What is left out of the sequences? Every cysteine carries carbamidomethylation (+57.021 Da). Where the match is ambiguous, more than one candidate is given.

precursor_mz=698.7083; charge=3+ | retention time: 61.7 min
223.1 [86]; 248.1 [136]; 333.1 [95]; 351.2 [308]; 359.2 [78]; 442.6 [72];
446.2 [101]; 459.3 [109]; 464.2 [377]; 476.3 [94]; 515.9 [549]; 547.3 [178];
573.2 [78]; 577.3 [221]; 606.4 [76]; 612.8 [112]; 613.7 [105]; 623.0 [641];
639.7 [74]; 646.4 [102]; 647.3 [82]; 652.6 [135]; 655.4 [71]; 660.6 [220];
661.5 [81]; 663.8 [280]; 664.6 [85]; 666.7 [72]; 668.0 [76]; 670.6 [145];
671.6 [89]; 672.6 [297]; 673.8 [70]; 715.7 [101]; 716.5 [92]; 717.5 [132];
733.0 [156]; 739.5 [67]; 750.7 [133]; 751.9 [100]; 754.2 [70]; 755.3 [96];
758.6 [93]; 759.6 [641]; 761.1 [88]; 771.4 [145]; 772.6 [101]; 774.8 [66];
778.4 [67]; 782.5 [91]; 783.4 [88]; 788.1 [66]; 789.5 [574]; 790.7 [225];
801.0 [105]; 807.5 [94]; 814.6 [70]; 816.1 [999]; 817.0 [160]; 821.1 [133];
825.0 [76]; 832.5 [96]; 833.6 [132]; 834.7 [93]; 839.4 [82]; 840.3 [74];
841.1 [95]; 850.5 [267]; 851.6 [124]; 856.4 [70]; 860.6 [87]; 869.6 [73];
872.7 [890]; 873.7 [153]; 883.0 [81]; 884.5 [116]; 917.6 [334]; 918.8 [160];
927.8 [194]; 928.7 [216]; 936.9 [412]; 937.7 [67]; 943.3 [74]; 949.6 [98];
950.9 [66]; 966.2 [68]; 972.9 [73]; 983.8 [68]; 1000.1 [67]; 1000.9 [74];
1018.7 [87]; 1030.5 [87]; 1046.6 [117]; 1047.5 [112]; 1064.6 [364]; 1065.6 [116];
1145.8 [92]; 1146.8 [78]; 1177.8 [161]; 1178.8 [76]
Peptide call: [+27.9949]-GHQLLSADVDIKELAVETK (leaning)
Neutral mass: 2093.103 Da
Fragment assignments: y2 = 248.1, y4 = 476.3, y5 = 547.3, y6 = 660.6, y7 = 789.5, y8 = 917.6, y9++ = 515.9, y10 = 1145.8, y11++ = 623.0, y14++ = 759.6, y15++ = 816.1, y16++ = 872.7, y17++ = 936.9, b2 = 223.1, b3 = 351.2, b4 = 464.2, b5 = 577.3, b8 = 850.5, b9 = 949.6, b10 = 1064.6, y3-H2O = 359.2, b6-H2O = 646.4, b10-H2O = 1046.6, y4-NH3 or y8++ = 459.3, y6 M+1 = 661.5, y7 M+1 = 790.7, b8 M+1 = 851.6, y8 M+1 = 918.8, b10 M+1 = 1065.6, y10 M+1 = 1146.8

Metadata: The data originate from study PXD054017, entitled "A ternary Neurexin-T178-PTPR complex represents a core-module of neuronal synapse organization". Species in the dataset: Mus musculus and Rattus norvegicus. Enzyme: trypsin. The fragment scans are low resolution (about ±0.5 m/z).